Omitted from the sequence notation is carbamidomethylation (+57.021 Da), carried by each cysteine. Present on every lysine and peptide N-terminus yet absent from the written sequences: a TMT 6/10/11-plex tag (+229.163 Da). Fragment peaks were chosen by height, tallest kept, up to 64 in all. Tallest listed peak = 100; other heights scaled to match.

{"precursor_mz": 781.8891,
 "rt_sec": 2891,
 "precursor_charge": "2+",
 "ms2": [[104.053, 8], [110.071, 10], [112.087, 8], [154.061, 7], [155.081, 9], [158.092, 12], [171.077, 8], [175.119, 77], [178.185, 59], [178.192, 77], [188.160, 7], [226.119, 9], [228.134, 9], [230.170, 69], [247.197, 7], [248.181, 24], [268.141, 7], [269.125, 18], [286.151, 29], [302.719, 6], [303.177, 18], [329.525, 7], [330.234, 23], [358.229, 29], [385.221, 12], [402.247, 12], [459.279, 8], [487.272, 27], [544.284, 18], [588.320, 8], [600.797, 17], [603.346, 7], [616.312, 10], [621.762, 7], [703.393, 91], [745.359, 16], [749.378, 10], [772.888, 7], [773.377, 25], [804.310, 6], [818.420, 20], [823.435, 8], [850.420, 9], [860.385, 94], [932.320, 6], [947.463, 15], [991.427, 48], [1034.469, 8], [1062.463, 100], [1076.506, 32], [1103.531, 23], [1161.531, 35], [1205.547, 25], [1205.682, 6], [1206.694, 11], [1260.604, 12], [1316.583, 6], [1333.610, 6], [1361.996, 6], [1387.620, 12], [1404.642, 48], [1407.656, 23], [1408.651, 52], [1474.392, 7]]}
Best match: QEEEDMAVVQR [99%]
Mods: only the fixed ones
Formula: C61[13C]4H108N17[15N]O24S
Calculated mass: 1561.7609 Da
Error: +1.7 ppm
Matched intensity: 62%
Order taken from the database: none
Annotation: 175.119 (y1), 303.177 (y2), 402.247 (y3), 703.393 (y6), 818.420 (y7), 947.463 (y8), 1076.506 (y9), 1205.547 (y10), 358.229 (b1), 487.272 (b2), 616.312 (b3), 745.359 (b4), 860.385 (b5), 991.427 (b6), 1062.463 (b7), 1161.531 (b8), 1260.604 (b9), 158.092 (y1-17), 286.151 (y2-17), 385.221 (y3-17), 330.234 (a1), 459.279 (a2), 588.320 (a3), 1034.469 (a7), 772.888 (prec-18(2+)), 773.377 (prec-17(2+)), 228.134 (int VQ), 104.053 (imm M), 112.087 (imm R-17), 230.170 (tag ion)

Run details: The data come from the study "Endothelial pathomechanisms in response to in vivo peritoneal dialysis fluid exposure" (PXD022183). The sample is from Homo sapiens. Enzymatic digestion was performed using trypsin. Acquisition: HCD on Q Exactive.